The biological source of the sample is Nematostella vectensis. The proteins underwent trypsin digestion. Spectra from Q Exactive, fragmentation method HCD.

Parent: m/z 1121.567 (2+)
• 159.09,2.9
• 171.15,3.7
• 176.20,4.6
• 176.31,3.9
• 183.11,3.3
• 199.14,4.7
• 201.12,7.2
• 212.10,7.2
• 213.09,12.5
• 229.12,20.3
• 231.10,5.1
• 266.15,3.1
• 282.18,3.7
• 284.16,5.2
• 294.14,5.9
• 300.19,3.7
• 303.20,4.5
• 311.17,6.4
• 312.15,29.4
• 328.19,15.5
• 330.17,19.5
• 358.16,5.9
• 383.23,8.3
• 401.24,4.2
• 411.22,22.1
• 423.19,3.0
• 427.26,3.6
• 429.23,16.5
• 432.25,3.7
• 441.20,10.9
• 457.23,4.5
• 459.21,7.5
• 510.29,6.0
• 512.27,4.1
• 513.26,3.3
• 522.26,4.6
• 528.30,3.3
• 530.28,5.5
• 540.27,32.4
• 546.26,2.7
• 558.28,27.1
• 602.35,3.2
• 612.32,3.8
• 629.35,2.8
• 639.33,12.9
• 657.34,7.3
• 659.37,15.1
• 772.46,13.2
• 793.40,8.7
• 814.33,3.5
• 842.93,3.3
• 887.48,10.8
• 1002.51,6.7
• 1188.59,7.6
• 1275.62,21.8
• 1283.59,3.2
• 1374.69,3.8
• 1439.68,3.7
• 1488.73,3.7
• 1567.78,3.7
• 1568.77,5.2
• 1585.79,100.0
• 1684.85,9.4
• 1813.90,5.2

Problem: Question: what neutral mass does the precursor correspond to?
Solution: 2241.119 Da, calculated as (m/z − 1.00728) × 2.

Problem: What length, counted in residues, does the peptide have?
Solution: Its length is 21 residues.

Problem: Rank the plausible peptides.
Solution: ETVVEVPNVSWDDIGGLEGVK 99%

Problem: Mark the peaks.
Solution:
y3+: 303.20
y4+: 432.25
y6+: 602.35
y7+: 659.37
y8+: 772.46
y9+: 887.48
y10+: 1002.51
y11+: 1188.59
y12+: 1275.62
y13+: 1374.69
y14+: 1488.73
y15+: 1585.79
y15++: 793.40
y16+: 1684.85
y16++: 842.93
y17+: 1813.90
b2+: 231.10
b3+: 330.17
b4+: 429.23
b5+: 558.28
b6+: 657.34
y5-NH3+: 528.30
y15-H2O+: 1567.78
y15-NH3+: 1568.77
b2-H2O+: 213.09
b3-H2O+: 312.15
b4-H2O+: 411.22
b5-H2O+: 540.27
b6-H2O+: 639.33
a4+: 401.24
a5+: 530.28
a6+: 629.35
int. VV-CO: 171.15
int. TV-H2O: 183.11
int. VV: 199.14
int. TV: 201.12
int. PN: 212.10
int. VE: 229.12
int. TVV-H2O: 282.18
int. TVV: 300.19
int. VPN: 311.17
int. VVE: 328.19
int. VVEV: 427.26
imm(W): 159.09

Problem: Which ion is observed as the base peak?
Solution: Identity of m/z 1585.79: y15+ - the last 15 residues (PNVSWDDIGGLEGVK), charge 1+.

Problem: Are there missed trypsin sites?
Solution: No.

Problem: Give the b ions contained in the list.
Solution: b2, b3, b4, b5 and b6.